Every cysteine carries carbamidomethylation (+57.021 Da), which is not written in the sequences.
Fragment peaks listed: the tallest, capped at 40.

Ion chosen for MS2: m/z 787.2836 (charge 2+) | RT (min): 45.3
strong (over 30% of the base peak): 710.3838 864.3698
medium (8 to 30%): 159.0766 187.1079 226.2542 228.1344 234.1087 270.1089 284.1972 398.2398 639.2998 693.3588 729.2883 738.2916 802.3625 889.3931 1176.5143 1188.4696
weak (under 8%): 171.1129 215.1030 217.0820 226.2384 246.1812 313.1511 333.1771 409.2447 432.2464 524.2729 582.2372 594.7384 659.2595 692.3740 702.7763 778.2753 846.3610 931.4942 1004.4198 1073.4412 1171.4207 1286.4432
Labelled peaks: y2 246.18, y3 409.24, y4 524.27, y5 639.30, y6 802.36, y7 889.39, y8 1004.42, y9 1171.42, y10 1286.44, b2 159.08, y9-H3PO4 1073.44, y10-H3PO4 1188.47, y10-H3PO4++ 594.74, y11-H3PO4++ 659.26, y12-H3PO4++ 702.78, b3-H2O 270.11, precursor-H3PO4++ 738.29, precursor-H2O++ 778.28
Call: ASEDS[+79.9663]DSYDDYVK
Estimated probability: 99%
Elemental formula: C62H89N14O32P
Calculated monoisotopic mass: 1572.5505 Da
Explained intensity: 36%
Backbone bonds with an ion: 10 of 12
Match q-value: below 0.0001
Taxon: Arabidopsis thaliana
Precursor neutral mass: 1572.553 Da

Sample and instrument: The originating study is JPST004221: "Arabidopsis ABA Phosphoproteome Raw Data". Species: Arabidopsis thaliana. Sample details: strain: Col-0; genotype: wild type; material: shoot; treatment: abscisic acid (ABA); dose: 50 µM; time: 90 min; extract: phosphopeptide enrichment (HAMMOC). Peptides were produced with trypsin as the protease. The instrument was Q Exactive, and the fragmentation method was HCD.